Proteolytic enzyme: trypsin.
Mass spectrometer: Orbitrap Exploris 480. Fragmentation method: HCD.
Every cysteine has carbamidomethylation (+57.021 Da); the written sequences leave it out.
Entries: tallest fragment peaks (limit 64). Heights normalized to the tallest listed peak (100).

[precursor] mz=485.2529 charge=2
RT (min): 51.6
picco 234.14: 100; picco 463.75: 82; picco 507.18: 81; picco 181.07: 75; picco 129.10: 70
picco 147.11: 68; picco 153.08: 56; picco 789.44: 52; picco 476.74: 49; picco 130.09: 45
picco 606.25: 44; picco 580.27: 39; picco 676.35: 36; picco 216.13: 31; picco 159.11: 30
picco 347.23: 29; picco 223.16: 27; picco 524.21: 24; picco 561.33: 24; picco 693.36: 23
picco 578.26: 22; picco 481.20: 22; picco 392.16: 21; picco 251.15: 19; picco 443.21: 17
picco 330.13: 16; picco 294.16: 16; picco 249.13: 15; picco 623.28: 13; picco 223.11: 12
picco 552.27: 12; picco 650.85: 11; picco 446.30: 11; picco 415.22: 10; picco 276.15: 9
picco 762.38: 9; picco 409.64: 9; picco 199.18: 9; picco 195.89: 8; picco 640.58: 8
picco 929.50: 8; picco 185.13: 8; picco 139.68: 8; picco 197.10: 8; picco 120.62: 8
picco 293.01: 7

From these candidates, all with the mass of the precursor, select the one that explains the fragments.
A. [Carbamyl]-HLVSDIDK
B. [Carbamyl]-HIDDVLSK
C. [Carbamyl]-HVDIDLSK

The answer is B. Matched b and y ions stand at 5 for A, 11 for B and 6 for C.

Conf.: 90%
Peak assignments:
mz,ion
147.11,y1+
234.14,y2+
347.23,y3+
446.30,y4+
561.33,y5+
676.35,y6+
789.44,y7+
181.07,b1+
294.16,b2+
524.21,b4+
623.28,b5+
129.10,y1-H2O+
130.09,y1-NH3+
216.13,y2-H2O+
153.08,a1+
476.74,parent-NH3++
330.13,int(DDV)
415.22,int(DVLS)
443.21,int(IDDV)